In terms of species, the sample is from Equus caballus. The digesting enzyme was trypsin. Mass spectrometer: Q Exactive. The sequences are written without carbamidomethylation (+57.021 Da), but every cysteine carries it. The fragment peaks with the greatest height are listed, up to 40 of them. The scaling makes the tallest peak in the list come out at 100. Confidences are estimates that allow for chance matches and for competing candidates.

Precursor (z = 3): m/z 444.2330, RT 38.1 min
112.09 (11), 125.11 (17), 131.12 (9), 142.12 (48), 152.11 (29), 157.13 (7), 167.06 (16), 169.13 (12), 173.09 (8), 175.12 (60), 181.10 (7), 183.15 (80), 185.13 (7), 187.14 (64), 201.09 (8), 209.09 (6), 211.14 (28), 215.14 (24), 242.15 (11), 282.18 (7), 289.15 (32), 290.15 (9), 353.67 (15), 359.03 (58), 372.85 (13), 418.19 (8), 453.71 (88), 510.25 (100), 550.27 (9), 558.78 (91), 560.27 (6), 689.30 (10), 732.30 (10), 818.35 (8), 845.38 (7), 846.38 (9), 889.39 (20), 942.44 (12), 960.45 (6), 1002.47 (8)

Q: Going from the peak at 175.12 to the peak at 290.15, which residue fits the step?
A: The difference is 115.03, which corresponds to aspartate (D), residue mass 115.03.

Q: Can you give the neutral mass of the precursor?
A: From (m/z − 1.00728) × 3 we get 1329.677 Da.

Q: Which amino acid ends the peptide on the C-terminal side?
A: Arginine, symbol R.

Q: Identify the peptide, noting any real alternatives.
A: LTPLAEEMRDR [0.99]

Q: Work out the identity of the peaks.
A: {"112.09": "imm R-NH3", "157.13": "int LA-CO", "173.09": "int AE-CO", "175.12": "y(1)", "183.15": "int PL-CO", "185.13": "int LA", "187.14": "a(2)", "201.09": "int AE", "211.14": "int PL", "215.14": "b(2)", "282.18": "int PLA", "289.15": "y(4)^2", "290.15": "y(2)", "353.67": "y(5)^2", "372.85": "y(9)^3", "418.19": "y(6)^2", "453.71": "y(7)^2", "510.25": "y(8)^2", "550.27": "y(9)-NH3^2", "558.78": "y(9)^2", "560.27": "y(4)-NH3", "689.30": "y(5)-NH3", "818.35": "y(6)-NH3", "889.39": "y(7)-NH3", "1002.47": "y(8)-NH3"}